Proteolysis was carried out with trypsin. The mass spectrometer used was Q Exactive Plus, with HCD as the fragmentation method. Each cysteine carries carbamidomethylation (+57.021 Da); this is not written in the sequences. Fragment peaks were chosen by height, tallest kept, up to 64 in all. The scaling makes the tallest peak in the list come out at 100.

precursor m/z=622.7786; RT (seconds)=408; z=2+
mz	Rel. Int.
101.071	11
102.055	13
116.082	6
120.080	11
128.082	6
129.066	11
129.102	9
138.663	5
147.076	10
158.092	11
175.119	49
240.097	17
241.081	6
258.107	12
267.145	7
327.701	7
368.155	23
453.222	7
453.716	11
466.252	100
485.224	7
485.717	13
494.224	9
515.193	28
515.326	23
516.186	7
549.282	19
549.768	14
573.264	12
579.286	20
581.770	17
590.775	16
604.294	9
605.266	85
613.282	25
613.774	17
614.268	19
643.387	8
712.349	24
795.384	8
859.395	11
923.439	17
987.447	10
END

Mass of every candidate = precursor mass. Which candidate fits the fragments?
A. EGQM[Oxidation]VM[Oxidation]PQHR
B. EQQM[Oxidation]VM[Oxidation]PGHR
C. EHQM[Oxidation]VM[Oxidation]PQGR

(B)
Matched b and y ions per candidate: 1 for A, 8 for B and 2 for C.

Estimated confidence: confident, 99%
Fragment assignments: [(175.119, "y1"), (466.252, "y4"), (613.282, "y5"), (712.349, "y6"), (859.395, "y7"), (987.447, "y8"), (494.224, "y8 2+"), (258.107, "b2"), (158.092, "y1-NH3"), (795.384, "y7-CH4SO"), (485.717, "y8-NH3 2+"), (240.097, "b2-H2O"), (241.081, "b2-NH3"), (368.155, "b3-H2O"), (515.193, "b4-H2O"), (516.186, "b4-NH3"), (102.055, "a1"), (590.775, "precursor-CH4SO 2+"), (613.774, "precursor-H2O 2+"), (614.268, "precursor-NH3 2+"), (101.071, "imm Q")]